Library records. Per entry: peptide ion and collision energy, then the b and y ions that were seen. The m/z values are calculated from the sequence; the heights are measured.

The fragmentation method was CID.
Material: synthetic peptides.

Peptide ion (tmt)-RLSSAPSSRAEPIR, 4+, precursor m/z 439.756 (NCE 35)
175.1190|22 = y1; 193.6393|8 = b1²⁺; 247.8170|2 = y6³⁺; 250.1813|3 = b2²⁺; 288.2030|2 = y2; 293.6974|4 = b3²⁺; 305.8384|2 = y8³⁺; 337.2133|7 = b4²⁺; 338.1893|21 = y9³⁺; 361.8683|14 = y10³⁺
371.2219|3 = y6²⁺; 372.7319|14 = b5²⁺; 385.2558|47 = y3; 386.2713|13 = b1; 390.8790|2 = y11³⁺; 391.2297|41 = b9³⁺; 414.7379|13 = y7²⁺; 419.8897|6 = y12³⁺; 421.2583|6 = b6²⁺; 457.9229|2 = b11³⁺
458.2540|100 = y8²⁺; 464.7743|13 = b7²⁺; 490.2738|64 = b12³⁺; 499.3554|8 = b2; 506.7803|70 = y9²⁺; 508.2903|14 = b8²⁺; 514.2984|8 = y4; 527.9685|77 = b13³⁺; 542.2989|12 = y10²⁺; 585.3355|22 = y5
586.3874|12 = b3; 629.3309|17 = y12²⁺; 686.3807|12 = b11²⁺; 734.9071|5 = b12²⁺; 744.4565|2 = b5

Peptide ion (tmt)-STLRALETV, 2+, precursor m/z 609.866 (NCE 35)
219.1339|5 = y2; 317.2022|5 = b1; 344.7030|17 = y6²⁺; 379.7397|6 = b5²⁺; 418.2499|7 = b2; 436.2818|12 = b6²⁺; 500.8031|100 = b7²⁺; 531.3340|14 = b3; 532.2977|3 = y5; 551.3269|37 = b8²⁺
687.4351|4 = b4; 688.3988|5 = y6; 758.4722|1 = b5; 801.4828|7 = y7; 871.5563|4 = b6; 902.5306|12 = y8; 1000.5989|10 = b7; 1101.6465|2 = b8

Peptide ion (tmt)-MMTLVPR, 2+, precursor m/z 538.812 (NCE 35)
175.1190|9 = y1; 272.1717|18 = y2; 361.2107|19 = b1; 371.2401|5 = y3; 484.3242|8 = y4; 492.2512|11 = b2; 585.3719|17 = y5; 593.2988|20 = b3; 706.3829|58 = b4; 716.4124|39 = y6
805.4514|100 = b5; 902.5041|7 = b6